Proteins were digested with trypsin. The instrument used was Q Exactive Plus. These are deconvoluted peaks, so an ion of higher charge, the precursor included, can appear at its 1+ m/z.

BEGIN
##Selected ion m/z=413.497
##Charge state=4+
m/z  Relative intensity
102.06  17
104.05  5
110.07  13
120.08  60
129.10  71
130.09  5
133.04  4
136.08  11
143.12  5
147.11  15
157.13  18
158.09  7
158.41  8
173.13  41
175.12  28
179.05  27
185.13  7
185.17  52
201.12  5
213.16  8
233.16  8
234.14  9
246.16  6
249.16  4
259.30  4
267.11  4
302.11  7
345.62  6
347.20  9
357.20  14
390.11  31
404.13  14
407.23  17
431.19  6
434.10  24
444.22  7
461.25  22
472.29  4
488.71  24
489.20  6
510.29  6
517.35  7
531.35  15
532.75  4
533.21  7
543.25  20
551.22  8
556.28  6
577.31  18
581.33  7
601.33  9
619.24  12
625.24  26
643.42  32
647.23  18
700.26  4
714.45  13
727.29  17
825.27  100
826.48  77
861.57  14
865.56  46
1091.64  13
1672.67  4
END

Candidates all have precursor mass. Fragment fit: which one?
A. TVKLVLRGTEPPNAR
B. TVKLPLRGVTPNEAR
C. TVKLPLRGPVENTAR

C, which is TVKLPLRGPVENTAR. Matched b and y ions by option: 3 for A, 4 for B and 7 for C.

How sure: 99%
Peak identities:
ion	m/z
immonium E	102.06
y1-NH3	158.09
a2	173.13
y1	175.12
b2	201.12
y2	246.16
y3	347.20
y4-NH3	444.22
y4	461.25
b10++	531.35
b8	865.56